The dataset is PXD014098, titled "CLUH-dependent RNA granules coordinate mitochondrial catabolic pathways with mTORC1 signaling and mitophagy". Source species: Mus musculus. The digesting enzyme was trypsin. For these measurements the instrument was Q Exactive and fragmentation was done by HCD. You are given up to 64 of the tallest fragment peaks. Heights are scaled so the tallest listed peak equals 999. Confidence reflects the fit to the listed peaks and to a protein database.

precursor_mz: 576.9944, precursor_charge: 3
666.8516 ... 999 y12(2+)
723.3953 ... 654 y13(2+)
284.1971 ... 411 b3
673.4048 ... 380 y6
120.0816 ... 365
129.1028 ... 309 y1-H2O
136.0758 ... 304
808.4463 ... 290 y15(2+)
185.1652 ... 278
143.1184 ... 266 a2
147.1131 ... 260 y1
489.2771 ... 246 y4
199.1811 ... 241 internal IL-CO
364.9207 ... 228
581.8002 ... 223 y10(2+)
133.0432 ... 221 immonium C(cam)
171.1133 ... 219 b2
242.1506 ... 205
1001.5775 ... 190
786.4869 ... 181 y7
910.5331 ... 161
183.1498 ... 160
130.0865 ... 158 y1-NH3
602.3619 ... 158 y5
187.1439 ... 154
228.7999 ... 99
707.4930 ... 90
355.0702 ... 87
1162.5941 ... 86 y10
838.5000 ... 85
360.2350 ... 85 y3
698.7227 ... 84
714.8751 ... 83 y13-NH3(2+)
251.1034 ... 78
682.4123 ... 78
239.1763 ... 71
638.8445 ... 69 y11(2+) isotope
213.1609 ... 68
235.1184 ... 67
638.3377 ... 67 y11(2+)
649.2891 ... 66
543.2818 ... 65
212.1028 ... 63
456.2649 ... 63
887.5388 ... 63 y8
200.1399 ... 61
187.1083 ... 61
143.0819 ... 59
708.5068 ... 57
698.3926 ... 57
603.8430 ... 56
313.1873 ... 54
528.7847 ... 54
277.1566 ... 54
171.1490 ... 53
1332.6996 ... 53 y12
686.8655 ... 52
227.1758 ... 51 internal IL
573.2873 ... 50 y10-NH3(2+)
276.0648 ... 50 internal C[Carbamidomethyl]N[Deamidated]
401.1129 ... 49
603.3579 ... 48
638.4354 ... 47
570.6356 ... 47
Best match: LGILGLC[Carbamidomethyl]N[Deamidated]TLAIEGRK - very high
Mods: carbamidomethylation on C7 and deamidation on N8
Formula: C75H133N21O23S
Calculated mass: 1727.9604 Da
Matched intensity: 60%
Backbone bonds with an ion: 13 of 15
Source protein: Peroxisomal multifunctional enzyme type 2 (Hsd17b4, P51660)
Protein positions: 169-184
Species: Mus musculus
Precursor neutral mass: 1727.961 Da